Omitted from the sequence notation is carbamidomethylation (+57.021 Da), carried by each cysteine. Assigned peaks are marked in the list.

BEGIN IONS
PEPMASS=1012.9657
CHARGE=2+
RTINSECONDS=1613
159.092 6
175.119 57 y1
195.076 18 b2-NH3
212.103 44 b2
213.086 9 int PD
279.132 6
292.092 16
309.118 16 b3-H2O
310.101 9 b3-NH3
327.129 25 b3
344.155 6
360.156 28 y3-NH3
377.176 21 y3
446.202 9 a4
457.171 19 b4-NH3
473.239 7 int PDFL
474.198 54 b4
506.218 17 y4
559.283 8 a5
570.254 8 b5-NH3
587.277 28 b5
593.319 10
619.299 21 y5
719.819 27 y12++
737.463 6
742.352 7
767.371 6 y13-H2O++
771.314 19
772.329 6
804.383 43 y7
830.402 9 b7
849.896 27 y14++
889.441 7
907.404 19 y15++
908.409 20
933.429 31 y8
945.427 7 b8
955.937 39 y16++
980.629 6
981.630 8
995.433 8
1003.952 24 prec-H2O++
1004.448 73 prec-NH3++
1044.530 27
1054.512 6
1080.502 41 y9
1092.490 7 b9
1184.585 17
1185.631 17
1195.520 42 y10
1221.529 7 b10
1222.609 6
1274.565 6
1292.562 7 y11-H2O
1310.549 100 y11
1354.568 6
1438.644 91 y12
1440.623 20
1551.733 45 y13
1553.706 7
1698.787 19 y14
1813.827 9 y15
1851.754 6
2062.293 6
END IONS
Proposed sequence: NPDFLKDDFEGQLESDR
Est. probability: 99%
Could also be: none close
Modified residues: none
Monoisotopic mass: 2023.9123 Da
Precursor error: +2.2 ppm
Bonds covered: 14 of 16
Protein's organism: Homo sapiens
Residues whose order the peaks leave open: G11-Q12, S15-D16

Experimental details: Sample from Homo sapiens. Sample conditions: run type: fraction series; strain: Hep3B; material: cells; health: hepatocellular carcinoma; method: Q Exactive, data-dependent LC-MS/MS; fraction: fraction 21. The fragments were produced by HCD.